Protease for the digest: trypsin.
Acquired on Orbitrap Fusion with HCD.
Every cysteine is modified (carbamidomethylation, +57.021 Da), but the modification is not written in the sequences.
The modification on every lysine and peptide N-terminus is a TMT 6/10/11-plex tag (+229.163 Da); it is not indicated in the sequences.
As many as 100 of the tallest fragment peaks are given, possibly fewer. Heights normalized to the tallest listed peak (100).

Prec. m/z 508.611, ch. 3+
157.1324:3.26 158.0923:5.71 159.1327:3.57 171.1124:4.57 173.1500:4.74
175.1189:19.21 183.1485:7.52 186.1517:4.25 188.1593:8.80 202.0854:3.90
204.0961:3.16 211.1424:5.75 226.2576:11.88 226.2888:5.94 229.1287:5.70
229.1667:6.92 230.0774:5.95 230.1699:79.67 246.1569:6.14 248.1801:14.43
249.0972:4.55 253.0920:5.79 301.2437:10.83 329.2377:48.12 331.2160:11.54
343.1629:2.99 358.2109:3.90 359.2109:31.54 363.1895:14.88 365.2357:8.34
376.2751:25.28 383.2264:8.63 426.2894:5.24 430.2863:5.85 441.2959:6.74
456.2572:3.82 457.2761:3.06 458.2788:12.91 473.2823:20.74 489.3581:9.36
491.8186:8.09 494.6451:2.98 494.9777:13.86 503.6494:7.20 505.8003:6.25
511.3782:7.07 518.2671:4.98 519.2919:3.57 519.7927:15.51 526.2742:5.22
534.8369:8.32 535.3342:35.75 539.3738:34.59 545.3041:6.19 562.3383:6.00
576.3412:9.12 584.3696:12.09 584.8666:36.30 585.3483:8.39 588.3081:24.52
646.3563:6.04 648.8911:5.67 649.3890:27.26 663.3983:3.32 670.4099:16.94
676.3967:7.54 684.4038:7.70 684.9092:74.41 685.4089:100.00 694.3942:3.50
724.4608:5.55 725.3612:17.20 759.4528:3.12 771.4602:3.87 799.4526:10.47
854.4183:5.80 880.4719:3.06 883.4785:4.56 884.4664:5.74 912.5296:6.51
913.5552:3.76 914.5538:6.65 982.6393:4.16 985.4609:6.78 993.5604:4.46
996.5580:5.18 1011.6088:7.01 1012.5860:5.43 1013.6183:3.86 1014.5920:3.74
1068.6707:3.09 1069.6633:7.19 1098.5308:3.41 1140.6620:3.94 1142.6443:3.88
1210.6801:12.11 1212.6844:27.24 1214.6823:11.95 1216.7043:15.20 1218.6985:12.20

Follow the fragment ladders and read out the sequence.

The precursor appears at m/z 508.611 with charge 3+; its neutral mass is 1522.811 Da.

The y series goes from the C-terminus, and its starting value is water plus a proton (19.018):
y1 175.1189: +156.1011 = R
y2 246.1569: +71.0380 = A
y4 473.2823: +227.1254 = a gap, perhaps A + R, or L/I + N, or Q + V
y5 588.3081: +115.0258 = D
y6 725.3612: +137.0531 = H
y7 854.4183: +129.0571 = E
y8 985.4609: +131.0426 = M
y9 1098.5308: +113.0699 = L/I
The whole peptide (MH+) lies 425.29 above the last y ion, matching a gap, perhaps P + V, after taking off the terminal +229.16

Starting from a proton (1.007), the b series reads from the N-terminus:
b1 329.2377: +328.2304 = V with the terminal +229.16
b2 426.2894: +97.0517 = P
b3 539.3738: +113.0844 = L/I
b4 670.4099: +131.0361 = M
b5 799.4526: +129.0427 = E

Together the steps give VPLMEHD[gap 227.1254]AR, with each open stretch written as its mass. L stands for leucine or isoleucine, which have the same mass.

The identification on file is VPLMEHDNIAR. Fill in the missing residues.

Gap 227.1254 -> NI (227.127)
Total: 1522.813 Da calculated, 1522.811 Da from the precursor.

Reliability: 99%
Assigned peaks:
y1-NH3	158.0923
y1	175.1189
y2-NH3	229.1287
cleaved tag	230.1699
y2	246.1569
a1	301.2437
b1	329.2377
int. DNI	343.1629
y6++	363.1895
b2	426.2894
y4-NH3	456.2572
y4	473.2823
a3	511.3782
b7++	526.2742
b3	539.3738
y5	588.3081
b4	670.4099
y6	725.3612
a5	771.4602
b5	799.4526
y7	854.4183
y8	985.4609
y9	1098.5308